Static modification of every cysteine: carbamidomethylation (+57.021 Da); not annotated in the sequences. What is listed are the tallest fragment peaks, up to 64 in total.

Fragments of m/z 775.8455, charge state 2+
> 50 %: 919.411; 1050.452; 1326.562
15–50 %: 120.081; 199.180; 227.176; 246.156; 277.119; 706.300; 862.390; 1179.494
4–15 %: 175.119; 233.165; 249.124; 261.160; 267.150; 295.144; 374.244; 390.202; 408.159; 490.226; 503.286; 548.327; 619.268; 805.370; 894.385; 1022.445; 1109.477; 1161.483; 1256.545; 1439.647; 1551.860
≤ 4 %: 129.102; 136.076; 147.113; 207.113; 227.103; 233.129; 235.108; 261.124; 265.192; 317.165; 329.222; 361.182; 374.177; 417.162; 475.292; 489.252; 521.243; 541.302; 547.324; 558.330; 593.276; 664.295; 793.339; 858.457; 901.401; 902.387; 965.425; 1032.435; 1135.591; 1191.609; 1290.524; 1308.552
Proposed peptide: FFFSGATECELDK
How sure: probable
Competing matches: n/a
Mods: only the fixed ones | Formula: C70H99N15O23S | Mass error: +0.4 ppm | Cleavages seen: 8 of 12 | Observed mass: 1549.676 Da | Residues the ladder does not order: C9-D12
Identified fragments:
m/z 120.081: imm F
m/z 267.150: a2
m/z 1109.477: y10
m/z 1256.545: y11
m/z 1022.445: y9
m/z 295.144: b2
m/z 894.385: y7
m/z 664.295: y5
m/z 129.102: y1-18
m/z 793.339: y6
m/z 965.425: y8
m/z 147.113: y1

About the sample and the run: The proteins were cleaved with trypsin. Instrument for these spectra: Orbitrap Exploris 480.